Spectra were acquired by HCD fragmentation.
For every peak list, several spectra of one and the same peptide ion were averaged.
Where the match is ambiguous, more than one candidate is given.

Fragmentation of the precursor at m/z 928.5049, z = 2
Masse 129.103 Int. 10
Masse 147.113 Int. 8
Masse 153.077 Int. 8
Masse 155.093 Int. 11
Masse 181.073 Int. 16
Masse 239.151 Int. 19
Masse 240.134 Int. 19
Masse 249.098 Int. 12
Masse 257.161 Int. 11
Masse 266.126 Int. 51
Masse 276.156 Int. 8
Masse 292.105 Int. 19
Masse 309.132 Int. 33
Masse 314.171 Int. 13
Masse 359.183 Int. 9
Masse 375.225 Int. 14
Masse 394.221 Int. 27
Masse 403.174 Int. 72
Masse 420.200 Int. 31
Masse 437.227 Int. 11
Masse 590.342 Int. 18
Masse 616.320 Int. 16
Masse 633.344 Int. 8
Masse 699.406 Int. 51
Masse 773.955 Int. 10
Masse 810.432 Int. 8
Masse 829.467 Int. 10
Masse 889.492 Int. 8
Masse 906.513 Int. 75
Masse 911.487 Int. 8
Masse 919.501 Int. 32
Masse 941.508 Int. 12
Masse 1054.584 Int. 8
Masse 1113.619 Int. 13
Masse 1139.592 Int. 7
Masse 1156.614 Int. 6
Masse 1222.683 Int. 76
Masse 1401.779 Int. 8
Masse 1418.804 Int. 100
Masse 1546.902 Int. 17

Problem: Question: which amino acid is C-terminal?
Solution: K (lysine).

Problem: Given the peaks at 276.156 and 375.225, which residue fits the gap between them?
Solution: A residue mass of 99.068, that of valine (V), matches the observed gap of 99.069.

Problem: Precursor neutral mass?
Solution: A neutral mass of 1854.995 Da follows from (m/z − 1.00728) × 2.

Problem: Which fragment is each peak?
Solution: 147.11 -> y(1) | 276.16 -> y(2) | 375.23 -> y(3) | 699.41 -> y(7) | 941.51 -> y(9) | 1054.58 -> y(10) | 1222.68 -> y(12) | 1418.80 -> y(14) | 266.13 -> b(2) | 129.10 -> y(1)-H2O | 810.43 -> y(8)-NH3 | 1401.78 -> y(14)-NH3 | 249.10 -> b(2)-NH3 | 420.20 -> b(3)-H2O | 616.32 -> b(5)-H2O | 1139.59 -> b(10)-H2O | 919.50 -> prec-H2O(2+)

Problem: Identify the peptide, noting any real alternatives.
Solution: HQK(+43.99)PVPALNQPGGIVEK
Match probability: 99%